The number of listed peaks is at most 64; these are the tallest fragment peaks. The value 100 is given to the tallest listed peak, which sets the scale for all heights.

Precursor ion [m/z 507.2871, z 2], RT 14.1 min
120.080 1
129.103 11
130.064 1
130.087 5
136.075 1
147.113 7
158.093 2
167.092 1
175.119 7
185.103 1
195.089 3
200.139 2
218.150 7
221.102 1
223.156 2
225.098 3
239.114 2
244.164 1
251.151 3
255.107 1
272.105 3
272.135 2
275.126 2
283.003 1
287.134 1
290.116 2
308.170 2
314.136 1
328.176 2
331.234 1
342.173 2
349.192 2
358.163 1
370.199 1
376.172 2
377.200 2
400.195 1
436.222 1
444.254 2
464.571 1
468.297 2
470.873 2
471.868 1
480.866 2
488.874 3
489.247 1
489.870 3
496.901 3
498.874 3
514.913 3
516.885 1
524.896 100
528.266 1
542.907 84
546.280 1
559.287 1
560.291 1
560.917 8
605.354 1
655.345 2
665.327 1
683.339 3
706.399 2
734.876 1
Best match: LGHTHHLAK
Probability correct: 90%
Runners-up: none in contention
Modified residues: none; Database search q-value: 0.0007; Protein's organism: Homo sapiens; Specificity: one end was not made by the enzyme; Order taken from the database: L1-H3
Marked peaks: 129.103: y1-H2O; 147.113: y1; 218.150: y2; 130.087: y1-NH3; 683.339: b6; 468.297: y4; 342.173: b6++; 308.170: b3; 706.399: y6; 200.139: y2-H2O; 655.345: a6; 331.234: y3; 605.354: y5; 528.266: b5-H2O; 546.280: b5; 665.327: b6-H2O

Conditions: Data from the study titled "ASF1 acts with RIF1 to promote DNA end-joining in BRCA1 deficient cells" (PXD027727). Organism(s): Homo sapiens. Sample conditions: strain: HEK293T; material: cells; genotype: overexpression of SFB-tagged ASF1A; treatment: bait: SFB-ASF1A; extract: tandem affinity purification. The protease here was trypsin. Instrument: Q Exactive HF; fragmentation: HCD.